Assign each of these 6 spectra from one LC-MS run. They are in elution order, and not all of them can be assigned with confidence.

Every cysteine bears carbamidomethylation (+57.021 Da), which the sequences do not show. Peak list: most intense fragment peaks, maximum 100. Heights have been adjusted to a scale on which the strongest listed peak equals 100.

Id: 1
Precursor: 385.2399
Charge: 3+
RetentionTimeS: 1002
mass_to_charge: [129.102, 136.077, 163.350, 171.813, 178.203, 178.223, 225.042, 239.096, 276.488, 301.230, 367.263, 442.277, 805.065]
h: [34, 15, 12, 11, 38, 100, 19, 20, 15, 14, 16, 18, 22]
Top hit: none found
Measured neutral mass: 1152.698 Da

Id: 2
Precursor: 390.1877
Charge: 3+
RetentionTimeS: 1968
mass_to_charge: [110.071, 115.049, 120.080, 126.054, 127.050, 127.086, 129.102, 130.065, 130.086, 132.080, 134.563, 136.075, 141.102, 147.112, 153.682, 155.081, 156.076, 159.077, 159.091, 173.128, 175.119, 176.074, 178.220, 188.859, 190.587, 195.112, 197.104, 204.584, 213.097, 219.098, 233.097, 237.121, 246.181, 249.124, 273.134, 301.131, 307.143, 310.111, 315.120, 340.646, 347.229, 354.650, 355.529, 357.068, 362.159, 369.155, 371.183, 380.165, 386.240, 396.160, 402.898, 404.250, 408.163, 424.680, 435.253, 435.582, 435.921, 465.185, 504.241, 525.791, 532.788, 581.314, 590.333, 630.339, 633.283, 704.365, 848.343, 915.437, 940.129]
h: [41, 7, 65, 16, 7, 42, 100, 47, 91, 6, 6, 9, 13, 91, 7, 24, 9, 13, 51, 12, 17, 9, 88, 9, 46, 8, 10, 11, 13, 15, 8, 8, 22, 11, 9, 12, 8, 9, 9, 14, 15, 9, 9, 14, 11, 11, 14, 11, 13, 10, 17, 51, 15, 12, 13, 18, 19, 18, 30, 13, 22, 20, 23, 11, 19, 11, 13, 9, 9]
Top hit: not identified
Measured neutral mass: 1167.541 Da

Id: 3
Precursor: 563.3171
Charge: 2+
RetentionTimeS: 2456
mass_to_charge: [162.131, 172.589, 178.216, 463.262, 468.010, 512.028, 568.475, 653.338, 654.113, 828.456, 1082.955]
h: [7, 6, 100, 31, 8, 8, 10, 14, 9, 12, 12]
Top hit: LSPDGGK[GG]IPK (tentative)
Measured neutral mass: 1124.620 Da
Annotation:
463.262,y8++
828.456,y7

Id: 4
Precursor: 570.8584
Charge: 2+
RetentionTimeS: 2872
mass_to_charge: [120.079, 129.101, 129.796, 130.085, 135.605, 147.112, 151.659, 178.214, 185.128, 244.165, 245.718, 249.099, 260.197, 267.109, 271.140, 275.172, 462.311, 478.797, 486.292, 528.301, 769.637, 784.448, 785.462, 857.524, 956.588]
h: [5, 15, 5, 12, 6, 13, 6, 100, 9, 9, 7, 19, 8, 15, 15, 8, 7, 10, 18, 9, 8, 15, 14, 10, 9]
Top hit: LAVQK[GG]LVQK (fairly confident)
Intensity explained: 27%
Protein match: Vacuole membrane protein 1 (VMP1, Q96GC9)
Measured neutral mass: 1139.702 Da
Annotation:
129.101,y1-H2O
130.085,y1-NH3
147.112,y1
185.128,b2
244.165,y4++
275.172,y2
478.797,y7++
857.524,y6
956.588,y7

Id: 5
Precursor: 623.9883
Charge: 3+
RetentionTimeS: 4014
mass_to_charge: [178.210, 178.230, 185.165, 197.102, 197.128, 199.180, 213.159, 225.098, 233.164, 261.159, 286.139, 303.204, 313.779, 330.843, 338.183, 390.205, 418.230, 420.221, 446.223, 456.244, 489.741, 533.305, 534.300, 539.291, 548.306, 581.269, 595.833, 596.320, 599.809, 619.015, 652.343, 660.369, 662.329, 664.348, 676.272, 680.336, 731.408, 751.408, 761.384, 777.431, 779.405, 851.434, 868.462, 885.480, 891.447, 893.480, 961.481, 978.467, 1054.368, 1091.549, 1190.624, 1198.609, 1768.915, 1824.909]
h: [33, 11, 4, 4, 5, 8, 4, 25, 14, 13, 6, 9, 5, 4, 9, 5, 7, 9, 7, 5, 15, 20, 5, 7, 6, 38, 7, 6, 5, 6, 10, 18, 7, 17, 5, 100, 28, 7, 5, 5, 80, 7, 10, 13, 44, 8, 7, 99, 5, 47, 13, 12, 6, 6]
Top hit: unassigned
Measured neutral mass: 1868.943 Da

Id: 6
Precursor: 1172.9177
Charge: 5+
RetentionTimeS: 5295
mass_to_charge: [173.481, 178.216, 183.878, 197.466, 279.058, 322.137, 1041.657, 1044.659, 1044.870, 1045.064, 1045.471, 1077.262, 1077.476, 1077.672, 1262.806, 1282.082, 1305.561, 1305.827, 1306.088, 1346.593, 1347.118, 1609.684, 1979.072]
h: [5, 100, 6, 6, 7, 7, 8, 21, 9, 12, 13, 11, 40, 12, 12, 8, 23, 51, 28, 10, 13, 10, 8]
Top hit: no peptide assigned
Measured neutral mass: 5859.552 Da

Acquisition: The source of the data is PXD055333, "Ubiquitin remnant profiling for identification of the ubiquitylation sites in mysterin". organism=Homo sapiens. Experimental condition: strain: HEK293T; material: cells; genotype: mysterin RZ finger mutant (H4509A) overexpression; extract: K-ε-GG ubiquitin remnant peptide enrichment. Proteins were proteolysed with trypsin. MS instrument: Orbitrap Fusion Lumos | fragmentation: HCD.